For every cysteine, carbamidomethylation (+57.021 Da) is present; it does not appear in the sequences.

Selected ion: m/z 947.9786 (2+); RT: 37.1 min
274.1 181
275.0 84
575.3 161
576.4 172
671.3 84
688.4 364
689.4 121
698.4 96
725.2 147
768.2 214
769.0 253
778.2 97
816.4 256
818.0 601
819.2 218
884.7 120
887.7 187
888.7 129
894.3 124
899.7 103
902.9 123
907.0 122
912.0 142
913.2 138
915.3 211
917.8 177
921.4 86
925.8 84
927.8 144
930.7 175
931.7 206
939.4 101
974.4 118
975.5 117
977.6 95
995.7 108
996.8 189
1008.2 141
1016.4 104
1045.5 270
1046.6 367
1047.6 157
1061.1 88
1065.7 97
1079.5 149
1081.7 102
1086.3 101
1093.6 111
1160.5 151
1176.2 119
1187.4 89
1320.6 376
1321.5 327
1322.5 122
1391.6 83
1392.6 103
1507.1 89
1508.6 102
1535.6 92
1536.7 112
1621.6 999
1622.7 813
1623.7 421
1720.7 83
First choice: LFVSGACDASAKLWDVR, 0.99
PTMs: only the fixed ones
Chemical formula: C84H131N23O25S
Cleavages seen: 10 of 16
Protein match: Guanine nucleotide-binding protein G(I)/G(S)/G(T) subunit beta-1 (Gnb1, P54311)
Observed mass: 1893.943 Da
Peak assignments:
274.1 181 y2
275.0 84 n/a
575.3 161 b6 or y4
576.4 172 n/a
671.3 84 y5-NH3
688.4 364 y5
689.4 121 y5 M+1
698.4 96 n/a
725.2 147 n/a
768.2 214 n/a
769.0 253 n/a
778.2 97 n/a
816.4 256 y6
818.0 601 y15 2+
819.2 218 n/a
884.7 120 n/a
887.7 187 n/a
888.7 129 n/a
894.3 124 n/a
899.7 103 n/a
902.9 123 n/a
907.0 122 n/a
912.0 142 n/a
913.2 138 n/a
915.3 211 n/a
917.8 177 n/a
921.4 86 b9
925.8 84 n/a
927.8 144 n/a
930.7 175 n/a
931.7 206 n/a
939.4 101 n/a
974.4 118 y8
975.5 117 n/a
977.6 95 n/a
995.7 108 n/a
996.8 189 n/a
1008.2 141 n/a
1016.4 104 n/a
1045.5 270 y9
1046.6 367 n/a
1047.6 157 n/a
1061.1 88 n/a
1065.7 97 n/a
1079.5 149 b11
1081.7 102 n/a
1086.3 101 n/a
1093.6 111 n/a
1160.5 151 y10
1176.2 119 n/a
1187.4 89 n/a
1320.6 376 y11
1321.5 327 y11 M+1
1322.5 122 n/a
1391.6 83 y12
1392.6 103 n/a
1507.1 89 n/a
1508.6 102 n/a
1535.6 92 y14
1536.7 112 n/a
1621.6 999 b15
1622.7 813 b15 M+1
1623.7 421 n/a
1720.7 83 n/a

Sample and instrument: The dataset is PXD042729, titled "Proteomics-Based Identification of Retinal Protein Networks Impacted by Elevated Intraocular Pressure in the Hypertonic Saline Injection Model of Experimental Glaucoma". The sample analysed here came from Rattus norvegicus. The protease here was trypsin. Acquired on LTQ Orbitrap Velos. Fragment m/z values are accurate only to about 0.5.